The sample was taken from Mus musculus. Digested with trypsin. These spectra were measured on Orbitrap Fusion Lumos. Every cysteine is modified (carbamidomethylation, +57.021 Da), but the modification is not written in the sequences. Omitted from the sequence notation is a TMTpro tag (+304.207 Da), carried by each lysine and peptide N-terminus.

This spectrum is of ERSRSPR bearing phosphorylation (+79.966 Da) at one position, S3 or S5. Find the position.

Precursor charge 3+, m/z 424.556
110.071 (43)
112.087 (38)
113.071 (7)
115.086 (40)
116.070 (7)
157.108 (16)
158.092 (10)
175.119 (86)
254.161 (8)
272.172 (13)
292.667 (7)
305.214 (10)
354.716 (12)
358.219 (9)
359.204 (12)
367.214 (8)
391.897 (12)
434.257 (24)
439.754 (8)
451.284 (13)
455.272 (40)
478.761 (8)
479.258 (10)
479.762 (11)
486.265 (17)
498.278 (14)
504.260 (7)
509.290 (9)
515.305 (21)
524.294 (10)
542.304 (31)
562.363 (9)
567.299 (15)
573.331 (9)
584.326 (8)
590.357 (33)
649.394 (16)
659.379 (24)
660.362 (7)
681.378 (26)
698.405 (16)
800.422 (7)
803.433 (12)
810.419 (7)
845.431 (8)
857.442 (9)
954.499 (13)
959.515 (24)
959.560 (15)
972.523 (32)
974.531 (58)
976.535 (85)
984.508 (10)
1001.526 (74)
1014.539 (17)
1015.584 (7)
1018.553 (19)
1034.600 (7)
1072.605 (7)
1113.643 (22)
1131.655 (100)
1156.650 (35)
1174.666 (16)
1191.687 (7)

The modification is located at S3, i.e. ERS(+79.97)RSPR. It is S3, and not S5, that fits y3 at 359.204 and y4 at 515.305.

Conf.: good
Fragment assignments: 175.12 [y1] | 272.17 [y2] | 359.20 [y3] | 515.31 [y4] | 434.26 [b1] | 590.36 [b2] | 157.11 [y1-H2O] | 158.09 [y1-NH3] | 254.16 [y2-H2O] | 498.28 [y4-NH3] | 584.33 [y5-H3PO4] | 292.67 [y5-H3PO4^2] | 573.33 [b2-NH3] | 659.38 [b3-H3PO4] | 562.36 [a2] | 391.90 [p-H3PO4^3] | 112.09 [immonium R-NH3] | 305.21 [tag ion]